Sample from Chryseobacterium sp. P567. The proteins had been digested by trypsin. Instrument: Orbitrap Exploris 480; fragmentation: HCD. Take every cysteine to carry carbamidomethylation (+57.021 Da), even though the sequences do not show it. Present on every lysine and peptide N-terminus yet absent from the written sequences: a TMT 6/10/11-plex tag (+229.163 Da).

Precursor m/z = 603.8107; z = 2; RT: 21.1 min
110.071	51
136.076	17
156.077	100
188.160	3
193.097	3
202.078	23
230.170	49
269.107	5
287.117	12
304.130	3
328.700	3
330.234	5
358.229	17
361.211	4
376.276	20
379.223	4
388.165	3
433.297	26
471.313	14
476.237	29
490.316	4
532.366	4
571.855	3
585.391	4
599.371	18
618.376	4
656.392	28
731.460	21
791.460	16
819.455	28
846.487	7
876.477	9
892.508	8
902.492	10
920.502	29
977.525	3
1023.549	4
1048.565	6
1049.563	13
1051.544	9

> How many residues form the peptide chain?
The peptide has 8 residues.

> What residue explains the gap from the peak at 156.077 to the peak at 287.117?
Peak-to-peak difference 131.040; matches methionine (M), residue mass 131.040.

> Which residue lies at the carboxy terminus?
H = histidine.

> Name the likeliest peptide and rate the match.
QLQGYTMH [almost certain]

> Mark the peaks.
y1 156.077, immonium H 110.071, tag ion 230.170, b6 920.502, b4 656.392, b5 819.455, b3 599.371, b1 358.229, immonium Y 136.076, a5 791.460, b2 471.313, y2 287.117, b6-H2O 902.492, b7 1051.544, a6 892.508, a1 330.234, y2-H2O 269.107, a7 1023.549, y3 388.165

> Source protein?
aldehyde dehydrogenase (NAD(+)) (EG352_02380, A0A1Z3VZU3, Chryseobacterium indologenes), residues 136 to 143 (shared; other genes: 1).

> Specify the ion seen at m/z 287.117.
Assignment for m/z 287.117: y2, i.e. the last 2 residues (MH), charge 1+.

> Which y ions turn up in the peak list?
y1, y2 and y3.